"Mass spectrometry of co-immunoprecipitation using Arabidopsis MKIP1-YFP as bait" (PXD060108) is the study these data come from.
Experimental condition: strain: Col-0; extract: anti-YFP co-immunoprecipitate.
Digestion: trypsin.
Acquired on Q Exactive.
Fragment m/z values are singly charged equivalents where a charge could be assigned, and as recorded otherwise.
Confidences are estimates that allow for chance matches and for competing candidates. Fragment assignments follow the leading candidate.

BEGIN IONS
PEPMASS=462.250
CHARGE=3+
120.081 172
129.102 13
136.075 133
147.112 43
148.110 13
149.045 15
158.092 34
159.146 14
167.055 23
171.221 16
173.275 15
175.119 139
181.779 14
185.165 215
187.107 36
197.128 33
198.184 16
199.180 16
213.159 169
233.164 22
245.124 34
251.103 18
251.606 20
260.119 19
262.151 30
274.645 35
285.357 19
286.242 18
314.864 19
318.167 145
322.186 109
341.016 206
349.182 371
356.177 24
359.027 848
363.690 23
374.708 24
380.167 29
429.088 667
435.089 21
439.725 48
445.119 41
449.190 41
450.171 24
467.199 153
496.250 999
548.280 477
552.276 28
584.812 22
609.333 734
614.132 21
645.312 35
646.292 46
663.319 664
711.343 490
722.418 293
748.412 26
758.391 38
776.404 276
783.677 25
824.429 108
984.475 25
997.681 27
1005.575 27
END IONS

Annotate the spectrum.
120.081	immonium F
158.092	a2
175.119	y1
185.165	internal VI-CO
197.128	internal PV
213.159	internal VI
245.124	y2-NH3
262.151	y2
349.182	y3
380.167	b4
449.190	b5-H2O
450.171	b5-NH3
467.199	b5
496.250	y4
609.333	y5
645.312	b7-H2O
646.292	b7-NH3
663.319	b7
722.418	y6
748.412	a8
758.391	b8-H2O
776.404	b8
1005.575	y9

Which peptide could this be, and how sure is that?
{"NAGHSPVILFSSR": 0.99}